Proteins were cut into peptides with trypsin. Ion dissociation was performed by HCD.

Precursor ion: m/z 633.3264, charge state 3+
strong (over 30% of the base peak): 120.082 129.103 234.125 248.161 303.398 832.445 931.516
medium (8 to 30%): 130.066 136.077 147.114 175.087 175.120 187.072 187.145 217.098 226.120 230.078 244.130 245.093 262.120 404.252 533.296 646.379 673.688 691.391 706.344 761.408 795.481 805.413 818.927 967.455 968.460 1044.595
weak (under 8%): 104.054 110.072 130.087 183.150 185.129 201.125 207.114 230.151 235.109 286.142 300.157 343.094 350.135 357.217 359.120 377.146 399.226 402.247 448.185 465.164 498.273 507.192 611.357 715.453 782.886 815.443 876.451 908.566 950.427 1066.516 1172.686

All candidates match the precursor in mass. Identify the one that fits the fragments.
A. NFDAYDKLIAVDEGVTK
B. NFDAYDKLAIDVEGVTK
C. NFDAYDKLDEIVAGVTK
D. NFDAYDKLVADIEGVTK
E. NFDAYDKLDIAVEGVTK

NFDAYDKLVADIEGVTK, candidate D. Matched b and y fragment ions: 13 for A, 13 for B, 12 for C, 16 for D and 13 for E.

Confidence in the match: 0.99
Fragment annotation:
120.082	immonium F
129.103	y1-H2O
130.087	y1-NH3
136.077	immonium Y
147.114	y1
187.072	internal-DA
201.125	internal-VT
207.114	internal-AY-CO
230.151	y2-H2O
234.125	a2
235.109	internal-AY
244.130	internal-DK
245.093	b2-NH3
248.161	y2
262.120	b2
286.142	internal-VAD
300.157	internal-ADI
350.135	internal-DAY
357.217	internal-DKL
377.146	b3
399.226	internal-LVAD
404.252	y4
448.185	b4
465.164	internal-DAYD
533.296	y5
646.379	y6
761.408	y7
818.927	y15²⁺
832.445	y8
931.516	y9
950.427	b8-NH3
967.455	b8
968.460	b8 iso1
1044.595	y10
1066.516	b9
1172.686	y11